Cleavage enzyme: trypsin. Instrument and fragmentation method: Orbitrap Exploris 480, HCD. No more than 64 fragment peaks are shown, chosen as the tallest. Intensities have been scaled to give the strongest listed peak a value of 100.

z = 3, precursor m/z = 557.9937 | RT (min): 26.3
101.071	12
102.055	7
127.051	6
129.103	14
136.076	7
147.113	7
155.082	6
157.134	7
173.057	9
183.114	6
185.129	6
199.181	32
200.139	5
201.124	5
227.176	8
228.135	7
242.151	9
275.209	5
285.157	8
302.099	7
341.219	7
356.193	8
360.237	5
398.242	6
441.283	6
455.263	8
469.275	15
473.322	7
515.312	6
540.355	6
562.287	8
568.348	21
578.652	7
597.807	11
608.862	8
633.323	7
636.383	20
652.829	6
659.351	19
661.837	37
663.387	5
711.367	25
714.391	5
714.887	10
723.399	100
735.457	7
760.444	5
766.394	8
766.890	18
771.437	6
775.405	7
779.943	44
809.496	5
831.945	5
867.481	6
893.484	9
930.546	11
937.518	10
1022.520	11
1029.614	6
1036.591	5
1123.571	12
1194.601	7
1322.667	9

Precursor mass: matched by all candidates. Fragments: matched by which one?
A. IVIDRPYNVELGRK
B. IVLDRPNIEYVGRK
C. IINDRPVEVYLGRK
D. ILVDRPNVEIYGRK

Chosen: C (IINDRPVEVYLGRK). Matched b and y ions: 4 for A, 3 for B, 12 for C and 7 for D.

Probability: 99%
Annotation: immonium E (102.055), y1-H2O (129.103), immonium Y (136.076), y1 (147.113), a2 (199.181), b2 (227.176), b3 (341.219), y3 (360.237), y4 (473.322), y10++ (608.862), y5 (636.383), y12-H2O++ (714.391), y12-NH3++ (714.887), y12++ (723.399), y6 (735.457), y13-NH3++ (771.437), y13++ (779.943), b8 (937.518), b9 (1036.591)